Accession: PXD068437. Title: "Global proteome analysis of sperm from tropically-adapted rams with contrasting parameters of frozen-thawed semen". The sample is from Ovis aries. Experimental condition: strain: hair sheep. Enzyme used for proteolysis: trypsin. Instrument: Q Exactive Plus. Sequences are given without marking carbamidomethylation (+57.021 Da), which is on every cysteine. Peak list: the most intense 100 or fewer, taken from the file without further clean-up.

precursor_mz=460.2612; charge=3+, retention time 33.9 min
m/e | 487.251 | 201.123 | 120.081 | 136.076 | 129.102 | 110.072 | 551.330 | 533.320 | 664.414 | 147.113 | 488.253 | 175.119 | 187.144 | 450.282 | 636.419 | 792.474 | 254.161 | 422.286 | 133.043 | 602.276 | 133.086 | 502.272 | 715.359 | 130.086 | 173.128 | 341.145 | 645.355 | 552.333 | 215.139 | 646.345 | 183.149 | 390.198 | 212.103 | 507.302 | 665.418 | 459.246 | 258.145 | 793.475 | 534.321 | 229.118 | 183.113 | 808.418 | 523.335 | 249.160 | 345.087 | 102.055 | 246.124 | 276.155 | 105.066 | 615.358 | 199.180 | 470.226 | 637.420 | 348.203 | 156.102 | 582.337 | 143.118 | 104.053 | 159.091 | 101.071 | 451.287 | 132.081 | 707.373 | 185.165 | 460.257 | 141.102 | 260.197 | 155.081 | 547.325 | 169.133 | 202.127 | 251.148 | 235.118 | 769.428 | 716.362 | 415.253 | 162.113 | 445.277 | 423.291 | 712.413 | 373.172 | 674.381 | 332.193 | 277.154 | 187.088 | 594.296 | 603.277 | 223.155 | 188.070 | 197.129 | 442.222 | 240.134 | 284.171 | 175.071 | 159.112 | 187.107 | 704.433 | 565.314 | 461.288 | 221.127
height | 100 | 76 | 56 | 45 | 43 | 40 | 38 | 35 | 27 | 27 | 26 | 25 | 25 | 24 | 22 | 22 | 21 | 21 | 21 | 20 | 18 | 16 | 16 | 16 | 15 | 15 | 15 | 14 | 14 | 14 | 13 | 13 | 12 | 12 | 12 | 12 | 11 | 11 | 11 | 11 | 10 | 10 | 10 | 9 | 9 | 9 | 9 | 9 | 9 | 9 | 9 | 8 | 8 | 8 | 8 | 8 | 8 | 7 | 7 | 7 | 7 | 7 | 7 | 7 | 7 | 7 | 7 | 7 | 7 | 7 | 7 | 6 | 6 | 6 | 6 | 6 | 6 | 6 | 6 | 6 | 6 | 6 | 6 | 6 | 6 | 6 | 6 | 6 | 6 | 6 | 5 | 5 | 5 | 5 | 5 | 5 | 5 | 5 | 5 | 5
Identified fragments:
102.055,imm. E
129.102,y1-H2O
130.086,y1-NH3
147.113,y1
187.088,y3-NH3^2
254.161,b2
258.145,y2-H2O
276.155,y2
341.145,internal-PNE
373.172,y3-NH3
390.198,y3
422.286,a4
423.291,a4 iso1
450.282,b4
451.287,b4 iso1
470.226,y4-NH3
487.251,y4
488.253,y4 iso1
523.335,a5
533.320,b5-H2O
534.321,b5-H2O iso1
551.330,b5
552.333,b5 iso1
602.276,y5
603.277,y5 iso1
636.419,a6
637.420,a6 iso1
664.414,b6
665.418,b6 iso1
715.359,y6
716.362,y6 iso1
Sequences that fit:
#1 RPPVTLLDPNEK: 99%
Mods: none
Formula: C61H103N17O19
Monoisotopic mass: 1377.7616 Da
Error: +0.1 ppm
Explained intensity: 42%
Bond coverage: 9 of 11
Observed mass: 1377.762 Da
Order taken from the database: R1-P2, P3-V4